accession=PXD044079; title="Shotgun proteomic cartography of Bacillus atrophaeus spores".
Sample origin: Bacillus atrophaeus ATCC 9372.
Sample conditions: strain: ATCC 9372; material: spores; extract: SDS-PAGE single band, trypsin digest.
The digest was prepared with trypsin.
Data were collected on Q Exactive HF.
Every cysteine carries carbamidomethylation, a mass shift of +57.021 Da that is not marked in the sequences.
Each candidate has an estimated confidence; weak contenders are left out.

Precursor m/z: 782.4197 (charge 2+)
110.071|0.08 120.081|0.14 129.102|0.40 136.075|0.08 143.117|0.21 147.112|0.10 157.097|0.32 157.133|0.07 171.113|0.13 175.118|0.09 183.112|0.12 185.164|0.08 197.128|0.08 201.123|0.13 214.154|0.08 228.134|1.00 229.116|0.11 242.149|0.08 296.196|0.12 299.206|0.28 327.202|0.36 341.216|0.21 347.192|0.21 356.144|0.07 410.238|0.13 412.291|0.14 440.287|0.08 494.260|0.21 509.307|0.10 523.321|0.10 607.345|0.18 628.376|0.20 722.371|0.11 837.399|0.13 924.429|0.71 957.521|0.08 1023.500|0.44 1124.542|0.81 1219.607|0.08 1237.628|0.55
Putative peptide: GVAVLTVSDDLFAEK (secure, 99%)
Elemental formula: C70H114N16O24 | Monoisotopic mass: 1562.8192 Da | Intensity explained: 81% | Measured neutral mass: 1562.825 Da | Order not fixed by the main ion series: G1-V2, A13-E14
Marked peaks:
  120.08 immonium F
  129.10 a2
  143.12 int. VA-CO
  147.11 y1
  157.10 b2
  171.11 int. VA
  183.11 int. TV-H2O
  201.12 int. TV
  228.13 b3
  229.12 int. DL
  299.21 a4
  327.20 b4
  347.19 y3
  412.29 a5
  440.29 b5
  494.26 y4
  523.32 b6-H2O
  607.35 y5
  722.37 y6
  837.40 y7
  924.43 y8
  1023.50 y9
  1124.54 y10
  1237.63 y11